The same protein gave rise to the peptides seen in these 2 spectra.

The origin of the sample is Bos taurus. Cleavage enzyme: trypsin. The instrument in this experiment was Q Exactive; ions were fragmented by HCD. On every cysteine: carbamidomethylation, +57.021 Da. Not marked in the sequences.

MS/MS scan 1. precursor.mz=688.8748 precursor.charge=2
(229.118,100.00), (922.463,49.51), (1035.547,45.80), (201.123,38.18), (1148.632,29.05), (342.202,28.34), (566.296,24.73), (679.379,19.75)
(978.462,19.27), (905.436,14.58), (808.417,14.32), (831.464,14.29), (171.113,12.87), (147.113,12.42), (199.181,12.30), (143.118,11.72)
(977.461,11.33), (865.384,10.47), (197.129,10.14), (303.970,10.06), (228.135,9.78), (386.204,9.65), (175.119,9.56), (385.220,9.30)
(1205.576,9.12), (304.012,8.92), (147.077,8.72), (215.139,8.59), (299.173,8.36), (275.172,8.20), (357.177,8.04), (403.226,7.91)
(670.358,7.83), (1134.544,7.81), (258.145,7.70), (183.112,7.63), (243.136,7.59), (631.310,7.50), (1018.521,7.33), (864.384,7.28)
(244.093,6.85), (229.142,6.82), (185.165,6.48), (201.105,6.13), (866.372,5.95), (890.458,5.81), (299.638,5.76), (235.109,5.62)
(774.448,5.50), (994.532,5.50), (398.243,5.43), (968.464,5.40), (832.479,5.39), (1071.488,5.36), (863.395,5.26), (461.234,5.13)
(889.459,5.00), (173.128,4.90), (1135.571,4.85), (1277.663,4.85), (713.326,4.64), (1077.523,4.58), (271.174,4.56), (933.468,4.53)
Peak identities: 229.118 -> b2+, 922.463 -> y7+, 1035.547 -> y8+, 201.123 -> a2+, 1148.632 -> y9+, 342.202 -> b3+, 566.296 -> y4+, 679.379 -> y5+, 905.436 -> y7-NH3+, 808.417 -> y6+, 147.113 -> y1+, 228.135 -> LN internal, 386.204 -> y3-NH3+, 385.220 -> y3-H2O+, 215.139 -> EI-CO internal, 275.172 -> y2+, 357.177 -> LNE internal, 403.226 -> y3+, 258.145 -> y2-NH3+, 243.136 -> EI internal, 1018.521 -> y8-NH3+, 244.093 -> NE internal, 1277.663 -> y10+
First choice: VEILNELYQQK
Assignment confidence: 99%
Other candidates: none in contention

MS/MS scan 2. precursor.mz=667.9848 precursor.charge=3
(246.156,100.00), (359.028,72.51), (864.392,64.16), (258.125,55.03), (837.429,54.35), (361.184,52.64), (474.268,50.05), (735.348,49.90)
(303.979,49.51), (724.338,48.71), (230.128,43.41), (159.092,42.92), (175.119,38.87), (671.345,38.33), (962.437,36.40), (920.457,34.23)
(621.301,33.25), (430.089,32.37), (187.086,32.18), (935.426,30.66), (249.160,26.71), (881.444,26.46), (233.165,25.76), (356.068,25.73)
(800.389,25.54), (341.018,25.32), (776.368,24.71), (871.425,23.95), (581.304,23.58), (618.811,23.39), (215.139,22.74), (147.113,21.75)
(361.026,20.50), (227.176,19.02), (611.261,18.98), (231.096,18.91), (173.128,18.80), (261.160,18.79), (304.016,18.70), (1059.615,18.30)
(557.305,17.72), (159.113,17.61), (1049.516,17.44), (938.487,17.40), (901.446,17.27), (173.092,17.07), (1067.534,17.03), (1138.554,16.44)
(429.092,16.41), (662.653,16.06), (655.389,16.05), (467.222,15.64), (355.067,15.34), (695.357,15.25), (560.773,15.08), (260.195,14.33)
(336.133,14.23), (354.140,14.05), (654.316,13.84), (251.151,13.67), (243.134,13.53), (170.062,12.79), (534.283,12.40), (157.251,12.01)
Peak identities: 246.156 -> y2+, 864.392 -> y7+, 258.125 -> b2+, 837.429 -> b7+, 361.184 -> y3+, 474.268 -> y4+, 735.348 -> y6+, 724.338 -> b6+, 230.128 -> a2+, 159.092 -> immonium W, 175.119 -> y1+, 671.345 -> y6-CH4SO+, 920.457 -> b8-H2O+, 621.301 -> y5+, 935.426 -> y8+, 800.389 -> y7-CH4SO+, 871.425 -> y8-CH4SO+, 215.139 -> LT internal, 227.176 -> IL internal, 611.261 -> b5+, 231.096 -> TE internal, 557.305 -> y5-CH4SO+, 1049.516 -> b9-H2O+, 938.487 -> b8+, 1067.534 -> b9+, 1138.554 -> b10+, 560.773 -> b10-H2O++, 336.133 -> ESH-H2O internal, 354.140 -> ESH internal, 251.151 -> HI internal
First choice: AWESHILTEAENM[Oxidation]LDAR
Assignment confidence: 99%
Other candidates: none in contention

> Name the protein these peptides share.
Transport and Golgi organization protein 1 homolog (MIA3, Q0VC16).